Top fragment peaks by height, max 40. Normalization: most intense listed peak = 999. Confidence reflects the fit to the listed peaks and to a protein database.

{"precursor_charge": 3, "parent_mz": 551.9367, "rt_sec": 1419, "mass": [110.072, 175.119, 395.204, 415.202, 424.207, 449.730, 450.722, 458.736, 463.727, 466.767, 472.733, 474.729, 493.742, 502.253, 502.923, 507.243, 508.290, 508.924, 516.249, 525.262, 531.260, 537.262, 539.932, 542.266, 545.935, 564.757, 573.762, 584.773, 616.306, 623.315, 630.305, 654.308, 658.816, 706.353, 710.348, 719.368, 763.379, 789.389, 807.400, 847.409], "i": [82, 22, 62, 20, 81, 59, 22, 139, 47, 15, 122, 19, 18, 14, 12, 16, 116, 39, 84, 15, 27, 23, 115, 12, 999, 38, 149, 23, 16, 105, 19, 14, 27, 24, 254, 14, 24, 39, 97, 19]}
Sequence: ESLRGYTHSDIGYR
Match confidence: 99%
Competing matches: none
Modified residues: none | Chemical formula: C71H108N22O24 | Neutral mass: 1652.788 Da | Stretches of unproven order: L3-R4, G5-Y6
Ions assigned: immonium H (110.07), y1 (175.12), y3 (395.20), y7-H2O²⁺ (415.20), y7²⁺ (424.21), b8-H2O²⁺ (463.73), b8²⁺ (472.73), y8²⁺ (474.73), b9-H2O²⁺ (507.24), y4 (508.29), y13³⁺ (508.92), b9²⁺ (516.25), parent-H2O³⁺ (545.94), b10-H2O²⁺ (564.76), b10²⁺ (573.76), y10²⁺ (584.77), y5 (623.32), b11²⁺ (630.31), y11-NH3²⁺ (654.31), b12²⁺ (658.82), b6 (706.35), y6 (710.35), y12²⁺ (719.37), b7-H2O (789.39), b7 (807.40), y7 (847.41)

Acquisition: Fragmentation was carried out by HCD. The peptides are synthetic standards.